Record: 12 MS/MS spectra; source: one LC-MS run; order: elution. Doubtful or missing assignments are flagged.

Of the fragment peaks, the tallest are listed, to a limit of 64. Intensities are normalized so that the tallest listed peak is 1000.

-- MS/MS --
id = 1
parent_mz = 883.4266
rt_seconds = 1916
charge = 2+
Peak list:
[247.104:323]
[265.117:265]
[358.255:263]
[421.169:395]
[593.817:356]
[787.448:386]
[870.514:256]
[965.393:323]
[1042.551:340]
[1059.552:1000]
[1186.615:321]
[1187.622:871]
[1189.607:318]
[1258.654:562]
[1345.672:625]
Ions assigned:
a2: 265.117
b3: 421.169
y8: 787.448
y11: 1059.552
y12: 1187.622
y13: 1258.654
y14: 1345.672
Assignment: EYQSAQGNTGTAAQIAR
Estimated probability: 90%
Molecular formula: C72H116N24O28; Mass error: -0.3 ppm; Bond coverage: 5 of 16; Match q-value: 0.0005; Protein: ABC transporter, periplasmic substrate-binding protein (Rmet_1211, Q1LP29); Position in protein: 67-83; Species: Cupriavidus metallidurans; Observed mass: 1764.839 Da; Specificity: one end was not made by the enzyme; Order not shown by the fragments: E1-Q3, G7-T9, G10-R17

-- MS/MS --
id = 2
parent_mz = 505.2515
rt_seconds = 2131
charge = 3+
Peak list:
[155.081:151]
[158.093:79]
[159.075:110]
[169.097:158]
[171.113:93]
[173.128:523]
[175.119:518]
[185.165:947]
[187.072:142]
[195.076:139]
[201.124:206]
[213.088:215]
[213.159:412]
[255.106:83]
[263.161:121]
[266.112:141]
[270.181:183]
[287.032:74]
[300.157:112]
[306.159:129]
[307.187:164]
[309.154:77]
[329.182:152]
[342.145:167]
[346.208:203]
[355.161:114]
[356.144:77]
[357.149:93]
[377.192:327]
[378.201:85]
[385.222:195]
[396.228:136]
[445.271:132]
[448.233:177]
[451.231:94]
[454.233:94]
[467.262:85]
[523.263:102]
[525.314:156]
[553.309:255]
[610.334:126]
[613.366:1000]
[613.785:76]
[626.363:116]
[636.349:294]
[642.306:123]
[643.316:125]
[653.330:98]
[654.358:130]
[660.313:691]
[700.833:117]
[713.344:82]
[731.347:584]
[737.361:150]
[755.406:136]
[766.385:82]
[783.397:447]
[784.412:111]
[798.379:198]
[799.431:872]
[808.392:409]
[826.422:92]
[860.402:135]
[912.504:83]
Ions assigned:
y1-NH3: 158.093
y1: 175.119
a2: 201.124
y2: 306.159
internal AET(-18.01)A: 355.161
y3: 377.192
b3: 385.222
y4: 448.233
a5: 525.314
b5: 553.309
a6: 626.363
b6-H2O: 636.349
y6-H2O: 642.306
y12^2: 643.316
b6: 654.358
y6: 660.313
y13^2: 700.833
y7-H2O: 713.344
y7: 731.347
a7: 755.406
b7: 783.397
y8: 860.402
Assignment: LDRPATEAET(-18.01)AAMR
Estimated probability: 65%
Other possibilities: LDRPATEAE(-18.01)TAAMR, 25%
Same sequence; the site is what is uncertain.
Protein: D-aminoacylase (N-acyl-D-amino-acid deacylase) (Rmet_4772, Q1LDZ2); Position in protein: 160-173; Species: Cupriavidus metallidurans; Observed mass: 1512.733 Da

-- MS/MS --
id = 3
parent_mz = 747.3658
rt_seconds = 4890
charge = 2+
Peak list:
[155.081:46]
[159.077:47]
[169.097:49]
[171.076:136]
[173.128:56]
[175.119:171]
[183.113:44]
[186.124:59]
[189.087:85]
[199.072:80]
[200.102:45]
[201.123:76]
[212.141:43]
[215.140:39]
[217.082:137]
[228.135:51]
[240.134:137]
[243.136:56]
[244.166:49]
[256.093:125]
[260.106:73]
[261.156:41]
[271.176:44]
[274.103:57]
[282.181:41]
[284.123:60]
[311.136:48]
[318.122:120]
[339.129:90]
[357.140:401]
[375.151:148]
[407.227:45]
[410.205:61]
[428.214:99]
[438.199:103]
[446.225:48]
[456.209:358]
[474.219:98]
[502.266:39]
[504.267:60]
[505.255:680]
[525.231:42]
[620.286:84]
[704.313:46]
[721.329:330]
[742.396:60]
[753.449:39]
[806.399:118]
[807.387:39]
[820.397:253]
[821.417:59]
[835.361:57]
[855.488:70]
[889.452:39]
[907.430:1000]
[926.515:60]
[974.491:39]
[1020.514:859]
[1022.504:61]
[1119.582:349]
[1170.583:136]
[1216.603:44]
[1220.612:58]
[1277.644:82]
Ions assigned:
internal TG: 159.077
internal TV-CO: 173.128
y1: 175.119
internal TV-H2O: 183.113
a2: 189.087
b2-H2O: 199.072
internal TV: 201.123
b2: 217.082
b3-H2O: 256.093
b3: 274.103
y2-NH3: 318.122
b4-H2O: 357.140
b4: 375.151
a5: 446.225
b5-H2O: 456.209
b5: 474.219
y4: 505.255
y5: 620.286
y6: 721.329
y7: 820.397
y8: 907.430
y9: 1020.514
y10: 1119.582
y12: 1277.644
Assignment: N(+0.98)TGTVISVTDGIC(+57.02)R
Estimated probability: 99%
Molecular formula: C60H104N18O24S; Mass error: -1.4 ppm; Bond coverage: 10 of 13; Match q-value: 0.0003; Protein: ATP synthase subunit alpha (atpA, Q1LHK8); Position in protein: 27-40; Species: Cupriavidus metallidurans; Observed mass: 1492.717 Da; Order not shown by the fragments: N1-T2, G11-C13

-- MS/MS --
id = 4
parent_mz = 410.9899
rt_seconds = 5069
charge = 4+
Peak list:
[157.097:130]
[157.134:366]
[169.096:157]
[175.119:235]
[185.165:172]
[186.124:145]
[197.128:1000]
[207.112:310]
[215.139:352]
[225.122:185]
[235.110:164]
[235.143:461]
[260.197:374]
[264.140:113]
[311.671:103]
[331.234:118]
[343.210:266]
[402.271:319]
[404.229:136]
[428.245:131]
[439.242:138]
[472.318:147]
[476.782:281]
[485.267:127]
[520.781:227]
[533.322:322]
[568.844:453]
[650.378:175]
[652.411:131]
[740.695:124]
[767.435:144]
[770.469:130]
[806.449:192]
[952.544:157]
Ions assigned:
a2: 215.139
b2-H2O: 225.122
y2: 260.197
y3: 331.234
y4: 402.271
y8^2: 476.782
y9^2: 533.322
y10^2: 568.844
y11^2: 650.378
y6: 652.411
y7: 767.435
y8: 952.544
Assignment: ELVYAIK(+57.02)DHLAALK
Estimated probability: 70%
Observed mass: 1639.930 Da

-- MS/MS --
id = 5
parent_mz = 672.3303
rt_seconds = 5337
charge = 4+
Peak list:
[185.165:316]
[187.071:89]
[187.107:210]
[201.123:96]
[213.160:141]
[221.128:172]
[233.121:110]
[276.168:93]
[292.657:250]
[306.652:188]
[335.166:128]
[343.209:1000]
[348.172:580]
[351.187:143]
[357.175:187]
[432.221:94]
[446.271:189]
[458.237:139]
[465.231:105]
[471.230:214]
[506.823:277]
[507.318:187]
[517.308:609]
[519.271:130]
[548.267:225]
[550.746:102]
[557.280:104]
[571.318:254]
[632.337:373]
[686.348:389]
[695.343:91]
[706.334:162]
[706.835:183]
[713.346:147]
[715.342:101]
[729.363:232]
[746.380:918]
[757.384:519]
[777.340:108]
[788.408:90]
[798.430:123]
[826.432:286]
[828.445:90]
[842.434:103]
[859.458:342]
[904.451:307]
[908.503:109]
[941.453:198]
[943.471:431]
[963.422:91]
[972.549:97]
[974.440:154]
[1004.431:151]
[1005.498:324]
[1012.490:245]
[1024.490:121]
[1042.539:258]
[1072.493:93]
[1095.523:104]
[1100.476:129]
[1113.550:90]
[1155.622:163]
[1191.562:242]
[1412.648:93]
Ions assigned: none made
Assignment: unassigned
Observed mass: 2685.292 Da

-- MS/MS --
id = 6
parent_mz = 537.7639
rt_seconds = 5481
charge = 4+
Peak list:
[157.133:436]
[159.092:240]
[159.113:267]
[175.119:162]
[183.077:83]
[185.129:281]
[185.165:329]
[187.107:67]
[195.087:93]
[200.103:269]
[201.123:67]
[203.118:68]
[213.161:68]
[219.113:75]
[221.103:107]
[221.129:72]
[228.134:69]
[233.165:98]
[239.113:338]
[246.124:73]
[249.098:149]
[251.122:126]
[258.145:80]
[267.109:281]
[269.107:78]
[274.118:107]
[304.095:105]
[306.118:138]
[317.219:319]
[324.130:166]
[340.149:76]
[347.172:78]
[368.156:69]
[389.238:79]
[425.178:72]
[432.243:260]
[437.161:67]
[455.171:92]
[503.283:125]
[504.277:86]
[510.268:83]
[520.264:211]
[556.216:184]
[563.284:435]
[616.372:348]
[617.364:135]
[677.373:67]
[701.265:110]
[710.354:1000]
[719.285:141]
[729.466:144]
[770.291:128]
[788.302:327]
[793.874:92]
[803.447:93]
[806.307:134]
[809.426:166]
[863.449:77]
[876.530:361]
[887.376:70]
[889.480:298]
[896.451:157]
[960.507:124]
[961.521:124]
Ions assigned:
W immonium: 159.092
a2: 185.165
b2: 213.161
y5: 677.373
y12^2: 793.874
y6: 863.449
Assignment: VLFAMHELN(+0.98)NDWNRPYK
Estimated probability: 30%
Other possibilities: VLFAMHELNN(+0.98)DWNRPYK, 25%
Same sequence; the site is what is uncertain.
Observed mass: 2147.026 Da

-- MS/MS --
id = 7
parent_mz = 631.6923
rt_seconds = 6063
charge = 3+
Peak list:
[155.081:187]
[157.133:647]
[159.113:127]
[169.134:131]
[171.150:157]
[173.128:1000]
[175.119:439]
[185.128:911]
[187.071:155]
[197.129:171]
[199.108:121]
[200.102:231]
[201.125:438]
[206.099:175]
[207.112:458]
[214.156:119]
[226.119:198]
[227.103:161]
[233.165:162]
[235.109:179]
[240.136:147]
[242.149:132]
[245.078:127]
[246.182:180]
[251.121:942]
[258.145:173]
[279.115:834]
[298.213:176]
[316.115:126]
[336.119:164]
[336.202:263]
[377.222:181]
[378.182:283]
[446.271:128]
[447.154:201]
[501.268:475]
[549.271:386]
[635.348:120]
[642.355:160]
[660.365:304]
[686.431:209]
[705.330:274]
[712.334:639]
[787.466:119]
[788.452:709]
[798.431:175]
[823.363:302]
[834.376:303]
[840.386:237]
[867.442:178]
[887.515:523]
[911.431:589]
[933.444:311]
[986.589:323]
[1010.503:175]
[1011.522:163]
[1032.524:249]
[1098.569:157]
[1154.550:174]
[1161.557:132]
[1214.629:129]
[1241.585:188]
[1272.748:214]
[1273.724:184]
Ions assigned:
a2: 157.133
y1: 175.119
b2: 185.128
b3: 298.213
y7: 787.466
y14^2: 798.431
y11: 1273.724
Assignment: LAIGQHPQ(+0.98)FITPTLVTR
Estimated probability: 40%
Other possibilities: LAIGQ(+0.98)HPQFITPTLVTR, 15%
Same sequence; the site is what is uncertain.
Observed mass: 1892.055 Da

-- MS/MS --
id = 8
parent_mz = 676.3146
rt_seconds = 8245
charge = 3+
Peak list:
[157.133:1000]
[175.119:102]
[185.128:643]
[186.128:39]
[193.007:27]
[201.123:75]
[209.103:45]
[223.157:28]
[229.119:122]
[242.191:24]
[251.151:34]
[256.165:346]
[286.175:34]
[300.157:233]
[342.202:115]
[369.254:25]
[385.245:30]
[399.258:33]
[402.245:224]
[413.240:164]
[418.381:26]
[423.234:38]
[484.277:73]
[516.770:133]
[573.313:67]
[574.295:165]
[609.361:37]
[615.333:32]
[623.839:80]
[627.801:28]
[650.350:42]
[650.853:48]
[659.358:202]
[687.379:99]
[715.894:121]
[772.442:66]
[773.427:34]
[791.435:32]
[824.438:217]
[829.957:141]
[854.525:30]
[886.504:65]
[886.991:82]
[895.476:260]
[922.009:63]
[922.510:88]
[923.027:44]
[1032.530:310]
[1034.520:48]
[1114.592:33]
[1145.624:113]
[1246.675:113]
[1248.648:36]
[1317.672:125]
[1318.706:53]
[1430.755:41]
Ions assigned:
a2: 157.133
y1: 175.119
b2: 185.128
b3: 256.165
internal ALD: 300.157
b4: 369.254
internal LALD: 413.240
b5: 484.277
Assignment: ALALDASGSRMEDGYWER
Estimated probability: 40%
Observed mass: 2025.922 Da

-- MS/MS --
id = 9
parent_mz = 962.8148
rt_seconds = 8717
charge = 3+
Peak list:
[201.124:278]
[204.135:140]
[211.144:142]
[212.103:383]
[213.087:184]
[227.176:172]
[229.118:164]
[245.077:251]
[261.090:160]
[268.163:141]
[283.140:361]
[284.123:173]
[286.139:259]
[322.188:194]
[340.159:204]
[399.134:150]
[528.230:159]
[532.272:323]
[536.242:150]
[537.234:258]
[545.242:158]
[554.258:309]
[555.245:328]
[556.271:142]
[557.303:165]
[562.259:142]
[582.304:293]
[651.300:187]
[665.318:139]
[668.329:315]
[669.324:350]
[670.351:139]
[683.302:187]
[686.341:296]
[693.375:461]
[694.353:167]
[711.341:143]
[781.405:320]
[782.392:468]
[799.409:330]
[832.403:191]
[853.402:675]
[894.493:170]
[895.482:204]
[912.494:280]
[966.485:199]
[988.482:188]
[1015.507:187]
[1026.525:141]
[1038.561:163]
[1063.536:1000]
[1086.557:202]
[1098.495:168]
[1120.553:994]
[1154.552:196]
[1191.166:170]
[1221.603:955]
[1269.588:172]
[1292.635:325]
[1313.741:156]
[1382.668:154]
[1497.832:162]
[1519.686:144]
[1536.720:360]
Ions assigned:
internal IP: 211.144
internal PN: 212.103
internal LL: 227.176
b2: 245.077
internal GPL: 268.163
internal PNA: 283.140
y2: 322.188
internal PNAG: 340.159
y9^2: 532.272
internal PNAGVD: 554.258
b5-H2O: 555.245
b6-H2O: 668.329
b6: 686.341
y6: 693.375
y13^2: 711.341
b7-H2O: 781.405
b7-NH3: 782.392
b7: 799.409
y7: 853.402
b8-H2O: 894.493
b8-NH3: 895.482
b8: 912.494
y8: 966.485
y9: 1063.536
y10: 1120.553
y11: 1221.603
y12: 1292.635
y14-NH3: 1519.686
y14: 1536.720
Assignment: EN(+0.98)NTLLIIPNAGVDEATGPLC(+57.02)GSNIFR
Estimated probability: 80%
Other possibilities: ENN(+0.98)TLLIIPNAGVDEATGPLC(+57.02)GSNIFR, 15%
Same sequence; the site is what is uncertain.
Protein: Extracellular ligand-binding receptor (Rmet_1226, Q1LP14); Position in protein: 125-151; Species: Cupriavidus metallidurans; Observed mass: 2885.423 Da

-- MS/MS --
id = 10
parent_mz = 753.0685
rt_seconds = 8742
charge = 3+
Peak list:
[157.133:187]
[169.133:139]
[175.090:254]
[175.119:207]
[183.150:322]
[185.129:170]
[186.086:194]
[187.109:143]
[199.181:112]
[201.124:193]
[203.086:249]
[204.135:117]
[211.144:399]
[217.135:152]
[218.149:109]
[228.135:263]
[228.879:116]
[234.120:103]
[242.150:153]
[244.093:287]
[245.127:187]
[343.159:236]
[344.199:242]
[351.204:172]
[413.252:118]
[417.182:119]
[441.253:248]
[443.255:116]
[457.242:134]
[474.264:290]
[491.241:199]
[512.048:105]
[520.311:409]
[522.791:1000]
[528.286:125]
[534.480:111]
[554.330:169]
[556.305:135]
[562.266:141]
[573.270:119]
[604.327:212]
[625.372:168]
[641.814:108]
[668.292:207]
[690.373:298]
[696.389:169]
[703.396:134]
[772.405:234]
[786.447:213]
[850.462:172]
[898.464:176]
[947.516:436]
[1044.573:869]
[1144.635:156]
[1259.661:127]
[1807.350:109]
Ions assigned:
y3^2: 175.090
internal GGA: 186.086
b2: 203.086
internal LGG: 228.135
internal VQD: 343.159
internal PFV: 344.199
internal VPPF: 441.253
y9^2: 474.264
y5: 491.241
y10^2: 522.791
internal PPFVI: 554.330
y6: 604.327
internal PPFVIA: 625.372
y7: 703.396
b9: 772.405
y8: 850.462
y9: 947.516
y10: 1044.573
Assignment: AMLGGASALVQDVPPFVIAASDK
Estimated probability: 90%
Molecular formula: C101H165N25O31S; Mass error: +0.6 ppm; Bond coverage: 9 of 22; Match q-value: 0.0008; Protein: Acyl-[acyl-carrier-protein]--UDP-N-acetylglucosamine O-acyltransferase (lpxA, Q1LNE6); Position in protein: 165-187; Species: Cupriavidus metallidurans; Observed mass: 2256.184 Da; Specificity: one end was not made by the enzyme; Order not shown by the fragments: A1-M2, L3-L9, V10-V13, S21-K23

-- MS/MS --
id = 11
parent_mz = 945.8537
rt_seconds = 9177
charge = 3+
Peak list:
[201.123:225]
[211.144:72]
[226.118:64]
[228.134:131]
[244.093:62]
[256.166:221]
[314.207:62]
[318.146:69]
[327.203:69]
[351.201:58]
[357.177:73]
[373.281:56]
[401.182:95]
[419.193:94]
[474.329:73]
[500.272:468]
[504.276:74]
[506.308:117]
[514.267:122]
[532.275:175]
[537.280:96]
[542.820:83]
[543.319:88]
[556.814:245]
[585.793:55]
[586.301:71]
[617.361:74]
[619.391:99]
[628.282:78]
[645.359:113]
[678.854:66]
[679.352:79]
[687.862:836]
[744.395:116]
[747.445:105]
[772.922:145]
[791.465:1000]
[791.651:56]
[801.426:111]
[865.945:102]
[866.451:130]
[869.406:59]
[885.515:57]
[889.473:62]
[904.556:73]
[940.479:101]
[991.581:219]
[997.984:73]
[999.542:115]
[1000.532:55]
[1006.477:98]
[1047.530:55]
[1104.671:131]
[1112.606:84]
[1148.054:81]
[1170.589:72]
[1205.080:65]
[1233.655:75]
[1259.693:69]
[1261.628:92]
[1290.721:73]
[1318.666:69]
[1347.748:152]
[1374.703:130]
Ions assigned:
internal LS: 201.123
internal IP: 211.144
internal LGG: 228.134
internal GGE: 244.093
b3: 256.166
internal LSI: 314.207
internal PGY: 318.146
internal LGGE: 357.177
y3: 373.281
internal PGYT: 419.193
y4: 474.329
b9^2: 500.272
b5: 506.308
internal PGYTL: 532.275
b10^2: 556.814
y11^2: 617.361
b6: 619.391
internal PGYTLL: 645.359
b12-H2O^2: 678.854
b12-NH3^2: 679.352
b12^2: 687.862
b13^2: 744.395
b7: 747.445
b14^2: 772.922
y7: 791.465
b15^2: 801.426
b16^2: 865.945
b16^2+i: 866.451
y8: 904.556
y9: 991.581
b9: 999.542
y10: 1104.671
b10: 1112.606
y22^2: 1233.655
b11: 1259.693
y12: 1290.721
y13: 1347.748
b12: 1374.703
Assignment: AALLHIQHDLFDLGGELSIPGYTLLK picked at isotope +1
Estimated probability: 99%
Molecular formula: C132H208N32O37; Bond coverage: 18 of 25; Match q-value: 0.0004; Protein: Cobalamin adenosyltransferase (cobO, Q1LJ80); Position in protein: 61-86; Species: Cupriavidus metallidurans; Observed mass: 2834.539 Da (M+1 peak); Order not shown by the fragments: A1-L3, H8-D9, P20-Y22, L24-K26

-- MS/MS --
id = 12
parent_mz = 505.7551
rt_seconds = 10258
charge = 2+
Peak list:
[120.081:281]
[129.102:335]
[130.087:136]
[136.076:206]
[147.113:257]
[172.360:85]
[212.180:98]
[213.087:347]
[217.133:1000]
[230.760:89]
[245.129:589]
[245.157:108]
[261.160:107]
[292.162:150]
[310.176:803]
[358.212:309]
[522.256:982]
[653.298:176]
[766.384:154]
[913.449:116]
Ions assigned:
F immonium: 120.081
y1-H2O: 129.102
y1-NH3: 130.087
Y immonium: 136.076
y1: 147.113
internal PD: 213.087
a2: 217.133
b2: 245.129
internal FL: 261.160
y2: 310.176
b3: 358.212
y4: 522.256
y5: 653.298
y6: 766.384
y7: 913.449
Assignment: PFLMPDYK
Estimated probability: 99%
Molecular formula: C49H71N9O12S; Mass error: +1.3 ppm; Bond coverage: 6 of 7; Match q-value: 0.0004; Protein: TRAP dicarboxylate transporter, DctP subunit (Rmet_1150, Q1LP90); Position in protein: 114-121; Species: Cupriavidus metallidurans; Observed mass: 1009.496 Da; Specificity: one end was not made by the enzyme; Order not shown by the fragments: P5-D6

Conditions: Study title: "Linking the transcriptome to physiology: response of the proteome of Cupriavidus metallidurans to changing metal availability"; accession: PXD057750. The origin of the sample is Cupriavidus metallidurans CH34. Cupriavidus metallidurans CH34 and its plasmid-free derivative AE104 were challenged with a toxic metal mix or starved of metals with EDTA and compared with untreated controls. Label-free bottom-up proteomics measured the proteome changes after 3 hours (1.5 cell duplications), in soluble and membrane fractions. Recorded for this sample: medium: Tris-buffered mineral salt medium with sodium gluconate. Protease used: trypsin. Fragmentation by HCD; spectra measured on Orbitrap Exploris 480.